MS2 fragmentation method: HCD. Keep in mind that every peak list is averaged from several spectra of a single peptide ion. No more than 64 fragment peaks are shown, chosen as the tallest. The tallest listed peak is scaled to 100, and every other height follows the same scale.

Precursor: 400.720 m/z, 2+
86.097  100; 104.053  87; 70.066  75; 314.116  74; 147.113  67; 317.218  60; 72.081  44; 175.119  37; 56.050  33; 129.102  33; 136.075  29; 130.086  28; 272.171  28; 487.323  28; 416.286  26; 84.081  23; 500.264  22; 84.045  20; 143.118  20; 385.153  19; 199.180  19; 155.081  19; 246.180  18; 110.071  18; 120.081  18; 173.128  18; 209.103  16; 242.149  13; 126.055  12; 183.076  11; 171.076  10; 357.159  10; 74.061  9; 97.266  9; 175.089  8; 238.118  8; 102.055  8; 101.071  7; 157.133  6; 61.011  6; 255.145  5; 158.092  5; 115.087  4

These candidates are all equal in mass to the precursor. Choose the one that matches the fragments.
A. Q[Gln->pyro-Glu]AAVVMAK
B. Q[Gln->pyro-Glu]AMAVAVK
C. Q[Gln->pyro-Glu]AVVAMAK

Answer: B
b and y ion matches: 2 for A, 8 for B and 2 for C.

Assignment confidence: high
What each peak is:
V immonium 72.08
a1 84.05
K-17 immonium 84.08
M immonium 104.05
y1-18 129.10
y1-17 130.09
y1 147.11
a2 155.08
b2 183.08
int(AVA) 242.15
y2 246.18
b3 314.12
y3 317.22
a4 357.16
b4 385.15
y4 416.29
y5 487.32